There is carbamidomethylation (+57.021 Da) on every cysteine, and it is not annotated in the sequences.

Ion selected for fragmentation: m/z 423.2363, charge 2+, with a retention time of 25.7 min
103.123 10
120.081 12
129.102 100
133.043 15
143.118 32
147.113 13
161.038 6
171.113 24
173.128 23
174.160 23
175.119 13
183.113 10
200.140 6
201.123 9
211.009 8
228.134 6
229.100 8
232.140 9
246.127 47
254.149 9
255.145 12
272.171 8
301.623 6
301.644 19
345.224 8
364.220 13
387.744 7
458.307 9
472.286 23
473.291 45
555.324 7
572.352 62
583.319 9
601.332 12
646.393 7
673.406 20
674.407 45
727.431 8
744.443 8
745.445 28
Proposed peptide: CINLIGR (0.99)
Mods: only the fixed ones; Elemental formula: C35H64N12O10S; Precursor error: -1.0 ppm; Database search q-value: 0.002
Peak assignments:
ion	m/z
a1	133.043
y1	175.119
y2	232.140
a2	246.127
y3	345.224
y4	458.307
y5-NH3	555.324
y5	572.352

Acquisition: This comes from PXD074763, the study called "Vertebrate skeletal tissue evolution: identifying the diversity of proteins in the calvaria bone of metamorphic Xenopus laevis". The sample analysed here came from Xenopus laevis. Experimental condition: material: calvaria bone (frontoparietal); time: stage NF60 (metamorphic tadpole). The enzyme used for digestion was trypsin. How were the spectra acquired? On Q Exactive HF-X, using HCD.